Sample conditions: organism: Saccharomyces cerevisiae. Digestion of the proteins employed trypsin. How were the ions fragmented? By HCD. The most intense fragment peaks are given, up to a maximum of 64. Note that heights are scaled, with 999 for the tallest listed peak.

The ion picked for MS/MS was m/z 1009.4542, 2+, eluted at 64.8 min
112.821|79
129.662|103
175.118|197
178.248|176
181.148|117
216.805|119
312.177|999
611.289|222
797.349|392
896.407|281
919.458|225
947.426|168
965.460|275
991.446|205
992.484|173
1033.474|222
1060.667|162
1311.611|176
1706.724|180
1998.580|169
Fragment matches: 175.118 y1 +R, 312.177 y2 +H, 611.289 y5 +SPD, 797.349 y7 +GE, 896.407 y8 +V, 1033.474 y9 +H, 1706.724 b16
Ranking:
- IDSFGTSNYHVGESPDHR | 90%
Monoisotopic mass: 2016.8926 Da
Precursor mass error: +0.6 ppm
Matched intensity: 54%
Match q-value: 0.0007
Stretches of unproven order: I1-Y9, G12-E13, S14-D16